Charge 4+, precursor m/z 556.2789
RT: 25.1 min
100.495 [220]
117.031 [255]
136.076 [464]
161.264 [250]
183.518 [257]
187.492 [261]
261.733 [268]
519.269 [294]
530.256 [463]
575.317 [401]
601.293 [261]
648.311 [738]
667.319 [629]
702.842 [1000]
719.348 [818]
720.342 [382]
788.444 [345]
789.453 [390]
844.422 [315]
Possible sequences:
* RFGTGEAVAFDNIDKAPEER | high
Mods: none
Molecular formula: C96H148N28O33
Calculated mass: 2221.0764 Da
Precursor error: +4.6 ppm
Backbone bonds with an ion: 8 of 19
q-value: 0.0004
Measured neutral mass: 2221.086 Da
Residues whose order the peaks leave open: R1-G5, F10-I13, D14-K15, P17-R20
Assignments:
100.495 [220] ?
117.031 [255] ?
136.076 [464] ?
161.264 [250] ?
183.518 [257] ?
187.492 [261] ?
261.733 [268] ?
519.269 [294] b5
530.256 [463] y4
575.317 [401] ?
601.293 [261] y5
648.311 [738] b6
667.319 [629] y11 2+
702.842 [1000] y12 2+
719.348 [818] b7
720.342 [382] ?
788.444 [345] ?
789.453 [390] ?
844.422 [315] y7

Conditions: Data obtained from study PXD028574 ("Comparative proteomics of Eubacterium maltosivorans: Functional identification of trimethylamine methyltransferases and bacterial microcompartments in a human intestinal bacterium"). This sample is of Eubacterium maltosivorans origin. Sample details: material: cells; medium: basal medium with 2.5 g/L peptone and 2.5 g/L yeast extract; treatment: betaine; dose: 20 mM; time: late exponential phase. Cleaved with trypsin. The measurements used Orbitrap Exploris 480 as the mass spectrometer and HCD for fragmentation.